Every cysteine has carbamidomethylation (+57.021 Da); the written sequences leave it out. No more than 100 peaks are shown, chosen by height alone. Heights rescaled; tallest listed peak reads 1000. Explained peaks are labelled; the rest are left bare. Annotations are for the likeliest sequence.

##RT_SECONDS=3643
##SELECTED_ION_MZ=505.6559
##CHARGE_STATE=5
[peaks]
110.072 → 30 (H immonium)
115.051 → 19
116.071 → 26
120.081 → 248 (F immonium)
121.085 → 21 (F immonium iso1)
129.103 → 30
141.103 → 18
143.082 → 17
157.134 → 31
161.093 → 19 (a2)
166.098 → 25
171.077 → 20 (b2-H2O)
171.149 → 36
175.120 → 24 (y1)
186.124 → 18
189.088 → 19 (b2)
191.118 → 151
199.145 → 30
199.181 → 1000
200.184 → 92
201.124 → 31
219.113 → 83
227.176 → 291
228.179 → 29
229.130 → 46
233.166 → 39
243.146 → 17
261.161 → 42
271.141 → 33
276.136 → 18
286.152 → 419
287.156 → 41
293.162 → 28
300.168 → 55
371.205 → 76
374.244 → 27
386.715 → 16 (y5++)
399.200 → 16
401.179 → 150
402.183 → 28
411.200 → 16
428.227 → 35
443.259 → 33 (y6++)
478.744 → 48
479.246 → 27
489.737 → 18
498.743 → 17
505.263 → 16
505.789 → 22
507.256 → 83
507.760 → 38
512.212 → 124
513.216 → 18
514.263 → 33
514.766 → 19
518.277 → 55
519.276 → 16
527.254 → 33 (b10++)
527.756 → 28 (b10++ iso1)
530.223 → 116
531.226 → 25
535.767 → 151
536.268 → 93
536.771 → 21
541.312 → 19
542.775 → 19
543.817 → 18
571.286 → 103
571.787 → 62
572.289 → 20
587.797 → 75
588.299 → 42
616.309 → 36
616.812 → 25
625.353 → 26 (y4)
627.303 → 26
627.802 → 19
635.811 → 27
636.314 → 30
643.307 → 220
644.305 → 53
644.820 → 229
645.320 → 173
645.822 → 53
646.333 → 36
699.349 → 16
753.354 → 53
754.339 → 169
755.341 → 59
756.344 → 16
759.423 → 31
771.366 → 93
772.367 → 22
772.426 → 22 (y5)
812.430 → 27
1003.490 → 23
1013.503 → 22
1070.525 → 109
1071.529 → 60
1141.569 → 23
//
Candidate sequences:
- STDPLVDHTSPSSDSLLFAHK[GG]R (0.90)
PTMs: a diglycine remnant of ubiquitin on K21 | Bonds covered: 6 of 21 | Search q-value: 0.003 | Source protein: DNA-dependent protein kinase catalytic subunit (PRKDC, P78527) | Residues: 2663-2684 | Taxon: Homo sapiens | Precursor neutral mass: 2523.243 Da | Residues whose order the peaks leave open: S1-T2, D3-S10, P11-L16, A19-K21

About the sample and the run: The material is from Homo sapiens. Recorded for this sample: strain: U2OS; material: cells; treatment: MG132 (proteasome inhibitor); dose: 10 µM; time: 4 h; medium: DMEM with 10% fetal bovine serum; extract: diGly (K-ε-GG) antibody enrichment; fraction: pool P2. The enzyme used for digestion was trypsin. Acquisition: HCD on Q Exactive.